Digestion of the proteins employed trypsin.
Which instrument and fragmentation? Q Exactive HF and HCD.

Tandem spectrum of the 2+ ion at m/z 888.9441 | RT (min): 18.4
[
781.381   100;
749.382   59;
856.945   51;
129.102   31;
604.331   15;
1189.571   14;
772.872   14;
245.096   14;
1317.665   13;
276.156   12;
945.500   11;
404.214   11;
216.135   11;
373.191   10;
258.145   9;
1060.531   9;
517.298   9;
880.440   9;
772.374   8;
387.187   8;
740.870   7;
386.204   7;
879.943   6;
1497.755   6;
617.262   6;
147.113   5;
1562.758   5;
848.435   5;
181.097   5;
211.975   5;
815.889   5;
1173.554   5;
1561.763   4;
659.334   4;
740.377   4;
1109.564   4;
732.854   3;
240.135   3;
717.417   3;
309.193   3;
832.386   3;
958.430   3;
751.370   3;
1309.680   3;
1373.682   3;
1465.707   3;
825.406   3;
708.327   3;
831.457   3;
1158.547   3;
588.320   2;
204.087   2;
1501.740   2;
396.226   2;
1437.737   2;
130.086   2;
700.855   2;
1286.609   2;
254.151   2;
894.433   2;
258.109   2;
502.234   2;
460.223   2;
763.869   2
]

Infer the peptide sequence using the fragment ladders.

Precursor record: m/z 888.9441 | charge 2+ | neutral mass 1775.874 Da.

y-ion series, C-terminus onward, starting at 19.018 (water plus a proton):
y1 147.113: +128.095 = K
y2 276.156: +129.043 = E
y3 404.214: +128.058 = Q
y4 517.298: +113.084 = L/I
y5 604.331: +87.033 = S
y6 717.417: +113.086 = L/I
y7 831.457: +114.040 = N
y8 945.500: +114.043 = N
y9 1060.531: +115.031 = D
y10 1189.571: +129.040 = E
y11 1317.665: +128.094 = K
y13 1561.763: +244.098 = perhaps M(+15.99) + P (order unknown)
Step from the last y ion to MH+: 215.12 = perhaps K + S (order unknown)

Starting from a proton (1.007), the b series reads from the N-terminus:
b2 216.135: +215.128 = perhaps K + S (order unknown)
b4 460.223: +244.088 = perhaps D + E, or M(+15.99) + P (order unknown)
b5 588.320: +128.097 = K
b7 832.386: +244.066 = perhaps D + E (order unknown)
b(n) 1173.554: +341.168 = a gap that this step does not resolve
b(n) 1373.682: +200.128 = perhaps L/I + S, or T + V (order unknown)
b(n) 1501.740: +128.058 = Q
Step from the last b ion to MH+ less water: 257.13 = perhaps A + W, or E + K, or R + T (order unknown)

Together the steps give [215.128][244.088]KEDNNLSLQEK, with each open stretch written as its mass. Each L may be isoleucine.

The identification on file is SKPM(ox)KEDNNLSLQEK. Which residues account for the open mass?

Gap 215.128 -> SK (215.127)
Gap 244.088 -> PM(ox) (244.088)
Peptide mass: 1775.872 Da (calculated).

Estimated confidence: 0.99
Assigned peaks:
- y13++, 781.381
- y13-CH4SO++, 749.382
- p-CH4SO++, 856.945
- y1-H2O, 129.102
- y5, 604.331
- y10, 1189.571
- y13-NH3++, 772.872
- internal PM(ox), 245.096
- y11, 1317.665
- y2, 276.156
- y8, 945.500
- y3, 404.214
- b2, 216.135
- internal KPM(ox), 373.191
- y2-H2O, 258.145
- y9, 1060.531
- y4, 517.298
- p-H2O++ M+1, 880.440
- y13-H2O++, 772.374
- y3-NH3, 387.187
- y3-H2O, 386.204
- p-H2O++, 879.943
- y13-CH4SO, 1497.755
- internal PM(ox)KED, 617.262
- y1, 147.113
- y13 M+1, 1562.758
- b14++, 815.889
- b10, 1173.554
- y13, 1561.763
- y11++, 659.334
- b10-CH4SO, 1109.564
- y12++, 732.854
- y6, 717.417
- b7, 832.386
- b13++, 751.370
- b12-CH4SO, 1309.680
- b12, 1373.682
- y7, 831.457
- b5, 588.320
- b13, 1501.740
- b4-CH4SO, 396.226
- b13-CH4SO, 1437.737
- y1-NH3, 130.086
- y12-CH4SO++, 700.855
- internal QE, 258.109
- internal PM(ox)KE, 502.234
- b4, 460.223